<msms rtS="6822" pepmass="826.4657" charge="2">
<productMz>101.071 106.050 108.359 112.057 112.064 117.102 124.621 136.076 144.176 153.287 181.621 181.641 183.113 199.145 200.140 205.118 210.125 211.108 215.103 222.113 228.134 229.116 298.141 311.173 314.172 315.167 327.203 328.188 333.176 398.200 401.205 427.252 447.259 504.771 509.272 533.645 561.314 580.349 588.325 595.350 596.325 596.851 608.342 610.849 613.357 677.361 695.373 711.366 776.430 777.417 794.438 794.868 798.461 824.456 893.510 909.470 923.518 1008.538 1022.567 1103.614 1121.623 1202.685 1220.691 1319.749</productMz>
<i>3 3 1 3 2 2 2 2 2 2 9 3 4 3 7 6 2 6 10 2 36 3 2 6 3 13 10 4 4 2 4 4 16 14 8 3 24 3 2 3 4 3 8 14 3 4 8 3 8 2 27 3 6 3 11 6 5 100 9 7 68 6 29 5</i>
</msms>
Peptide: VPTPNVSVVDLVVQVS, 98%
Modified residues: none | Molecular formula: C74H126N18O24 | Calculated monoisotopic mass: 1650.9192 Da | Mass error: -1.4 ppm | Explained intensity: 71% | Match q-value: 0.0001 | Neutral mass: 1650.917 Da | Residues the ladder does not order: V1-N5
Annotation: 106.05 (y1+); 205.12 (y2+); 333.18 (y3+); 509.27 (b5+); 608.34 (b6+); 695.37 (b7+); 794.44 (b8+); 893.51 (b9+); 1008.54 (b10+); 1121.62 (b11+); 1220.69 (b12+); 1319.75 (b13+); 315.17 (y3-H2O+); 677.36 (b7-H2O+); 776.43 (b8-H2O+); 777.42 (b8-NH3+); 1103.61 (b11-H2O+); 1202.69 (b12-H2O+); 580.35 (a6+); 199.15 (int(VV)); 200.14 (int(VQ-CO)); 215.10 (int(VD)); 228.13 (int(VQ)); 229.12 (int(DL)); 311.17 (int(PNV)); 314.17 (int(VVD)); 327.20 (int(VVQ)); 328.19 (int(VDL)); 398.20 (int(PNVS)); 401.21 (int(SVVD)); 101.07 (immonium Q)

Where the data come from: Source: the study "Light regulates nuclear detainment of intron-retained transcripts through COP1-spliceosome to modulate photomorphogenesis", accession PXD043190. In terms of species, the sample is from Arabidopsis thaliana. The sample: genotype: DCS1 overexpression (YFP tag); treatment: immunoprecipitation bait DCS1 (YFP tag). The peptides come from proteins digested with trypsin. Instrument: Orbitrap Fusion; fragmentation: HCD.